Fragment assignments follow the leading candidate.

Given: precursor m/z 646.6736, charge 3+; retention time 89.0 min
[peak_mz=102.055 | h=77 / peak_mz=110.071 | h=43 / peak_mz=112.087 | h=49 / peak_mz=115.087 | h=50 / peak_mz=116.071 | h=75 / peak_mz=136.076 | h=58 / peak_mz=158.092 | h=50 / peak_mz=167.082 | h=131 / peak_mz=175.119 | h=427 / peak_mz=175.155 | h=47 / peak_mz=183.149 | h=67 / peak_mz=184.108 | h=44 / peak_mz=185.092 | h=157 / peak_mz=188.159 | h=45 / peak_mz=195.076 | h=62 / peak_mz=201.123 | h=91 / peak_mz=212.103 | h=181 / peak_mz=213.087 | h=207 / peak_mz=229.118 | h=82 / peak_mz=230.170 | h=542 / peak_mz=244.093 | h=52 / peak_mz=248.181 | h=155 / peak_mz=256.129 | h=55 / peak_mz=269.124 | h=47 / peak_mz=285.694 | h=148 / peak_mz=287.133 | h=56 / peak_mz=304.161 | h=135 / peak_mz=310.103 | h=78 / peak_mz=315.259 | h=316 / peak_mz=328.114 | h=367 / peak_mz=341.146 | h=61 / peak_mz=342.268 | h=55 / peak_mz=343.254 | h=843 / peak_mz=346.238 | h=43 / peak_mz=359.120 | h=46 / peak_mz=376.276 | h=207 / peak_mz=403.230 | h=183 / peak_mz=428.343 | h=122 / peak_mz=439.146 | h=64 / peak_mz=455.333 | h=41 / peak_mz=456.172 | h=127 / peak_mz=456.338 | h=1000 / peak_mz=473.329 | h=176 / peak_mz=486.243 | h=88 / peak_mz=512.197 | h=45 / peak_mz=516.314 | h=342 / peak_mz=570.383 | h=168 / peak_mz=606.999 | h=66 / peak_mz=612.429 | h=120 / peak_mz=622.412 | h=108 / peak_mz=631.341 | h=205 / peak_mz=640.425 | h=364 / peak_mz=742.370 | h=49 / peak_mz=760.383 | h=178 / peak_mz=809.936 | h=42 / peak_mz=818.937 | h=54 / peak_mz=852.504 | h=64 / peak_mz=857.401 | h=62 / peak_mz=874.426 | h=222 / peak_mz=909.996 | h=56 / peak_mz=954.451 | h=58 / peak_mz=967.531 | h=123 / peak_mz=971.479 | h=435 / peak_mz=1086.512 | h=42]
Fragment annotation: 175.12 [y1 +R]; 304.16 [y2 +E]; 403.23 [y3 +V]; 516.31 [y4 +I]; 631.34 [y5 +D]; 760.38 [y6 +E]; 874.43 [y7 +N]; 971.48 [y8 +P]; 486.24 [y8 2+]; 1086.51 [y9 +D]; 343.25 [b1 +(+229.16)-I]; 456.34 [b2 +I]; 640.43 [b4 +PS]; 852.50 [b6 +PD]; 967.53 [b7 +D]; 158.09 [y1-NH3]; 287.13 [y2-NH3]; 742.37 [y6-H2O]; 857.40 [y7-NH3]; 954.45 [y8-NH3]; 622.41 [b4-H2O]; 315.26 [a1]; 428.34 [a2]; 612.43 [a4]; 167.08 [internal PS-H2O]; 184.11 [internal PN-CO]; 185.09 [internal PS]; 201.12 [internal DI-CO]; 212.10 [internal PN]; 213.09 [internal PD]; 229.12 [internal DI]; 244.09 [internal NE]; 328.11 [internal PDD]; 341.15 [internal PNE]; 359.12 [internal NED]; 456.17 [internal DPNE]; 512.20 [internal PSPDD]; 102.06 [imm E]; 112.09 [imm R-NH3]; 230.17 [intact tag]
Candidate peptides:
  (+229.16)-IIPSPDDPNEDIVER (prob. 0.99)
PTMs: a TMT 6/10/11-plex tag on the N-terminus
Calculated mass: 1936.9945 Da
Precursor error: +2.3 ppm
Share of listed intensity explained: 80%
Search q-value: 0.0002
Protein match: Joining chain of multimeric IgA and IgM (JCHAIN, A0A8C0Q3V1)
Species: Canis lupus
Measured neutral mass: 1936.999 Da
Stretches of unproven order: P3-S4, P5-D6

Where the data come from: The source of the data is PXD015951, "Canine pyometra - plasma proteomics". The sample derives from Canis lupus familiaris. Plasma proteome profiles of dogs with pyometra, a uterine inflammatory disease from secondary bacterial infection, were compared with clinically healthy dogs. Six healthy and six affected bitches were analysed with TMT sixplex labelling, with a pooled internal standard in each set. Sample details: material: blood plasma. Protein digestion was performed with trypsin. Instrument = Q Exactive Plus.